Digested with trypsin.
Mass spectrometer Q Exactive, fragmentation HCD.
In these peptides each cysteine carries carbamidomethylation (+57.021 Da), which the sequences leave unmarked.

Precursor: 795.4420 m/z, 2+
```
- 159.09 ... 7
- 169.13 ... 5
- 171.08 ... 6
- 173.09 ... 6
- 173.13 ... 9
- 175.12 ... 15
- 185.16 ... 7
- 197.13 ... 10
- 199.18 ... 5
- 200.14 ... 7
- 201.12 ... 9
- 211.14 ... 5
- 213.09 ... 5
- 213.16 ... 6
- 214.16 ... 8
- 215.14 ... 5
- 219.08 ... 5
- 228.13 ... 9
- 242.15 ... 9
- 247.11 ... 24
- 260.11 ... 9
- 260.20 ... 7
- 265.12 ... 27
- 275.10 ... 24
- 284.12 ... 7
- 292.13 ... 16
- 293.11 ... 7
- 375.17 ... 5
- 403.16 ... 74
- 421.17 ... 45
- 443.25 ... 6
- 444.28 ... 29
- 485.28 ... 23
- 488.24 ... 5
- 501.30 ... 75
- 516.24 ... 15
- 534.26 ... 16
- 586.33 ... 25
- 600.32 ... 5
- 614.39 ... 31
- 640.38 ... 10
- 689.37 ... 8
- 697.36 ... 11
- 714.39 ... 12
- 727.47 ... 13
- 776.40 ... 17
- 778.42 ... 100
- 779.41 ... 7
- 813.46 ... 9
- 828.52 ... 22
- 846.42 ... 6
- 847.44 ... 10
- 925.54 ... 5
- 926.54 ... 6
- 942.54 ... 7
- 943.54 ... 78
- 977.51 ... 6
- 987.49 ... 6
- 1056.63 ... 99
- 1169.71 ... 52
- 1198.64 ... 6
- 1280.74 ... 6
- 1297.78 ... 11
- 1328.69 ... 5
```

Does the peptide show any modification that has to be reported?
No, none.

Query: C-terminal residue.
Lysine (K)

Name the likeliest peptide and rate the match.
EYQIIDTLIGPSLK [confident]

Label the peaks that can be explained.
260.20  y2
444.28  y4
501.30  y5
614.39  y6
727.47  y7
828.52  y8
943.54  y9
1056.63  y10
1169.71  y11
1297.78  y12
293.11  b2
421.17  b3
534.26  b4
925.54  y9-H2O
1280.74  y12-NH3
640.38  y12-H2O 2+
275.10  b2-H2O
403.16  b3-H2O
516.24  b4-H2O
265.12  a2
173.13  SL-CO internal
197.13  TL-H2O internal
201.12  SL internal
214.16  QI-CO internal
215.14  TL internal
242.15  QI internal
292.13  YQ internal
443.25  IIDT internal
926.54  y9-H2O isotope

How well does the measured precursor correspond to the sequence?
That is an error of -1.1 ppm, since the calculated m/z is 795.4429.

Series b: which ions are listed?
b2, b3 and b4.

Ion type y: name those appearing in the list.
y2, y4, y5, y6, y7, y8, y9, y10, y11 and y12.

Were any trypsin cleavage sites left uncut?
No site was missed.